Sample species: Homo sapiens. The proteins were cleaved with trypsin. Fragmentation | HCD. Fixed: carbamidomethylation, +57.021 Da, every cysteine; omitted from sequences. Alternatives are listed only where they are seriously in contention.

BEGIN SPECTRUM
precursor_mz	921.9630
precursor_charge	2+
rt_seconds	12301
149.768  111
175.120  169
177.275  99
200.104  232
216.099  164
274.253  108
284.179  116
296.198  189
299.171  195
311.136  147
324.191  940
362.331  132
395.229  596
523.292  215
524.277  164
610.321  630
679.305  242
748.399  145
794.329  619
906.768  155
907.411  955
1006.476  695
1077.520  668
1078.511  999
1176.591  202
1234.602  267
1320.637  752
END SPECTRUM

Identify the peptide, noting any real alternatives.
[Gln->pyro-Glu]-QLVAQSGVAVIDCSWAR
Confidence: firm

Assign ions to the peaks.
ion	m/z
y1	175.120
y5	679.305
y6	794.329
y7	907.411
y8	1006.476
y9	1077.520
y10	1176.591
y12	1320.637
b3	324.191
b4	395.229
b5	523.292
b6	610.321
b8-H2O	748.399
a3	296.198
int. AQ	200.104
int. QS	216.099
int. VAQ	299.171

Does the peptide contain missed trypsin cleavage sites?
No.

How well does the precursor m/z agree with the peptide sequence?
m/z (calc) = 921.9620; error = +1.1 ppm.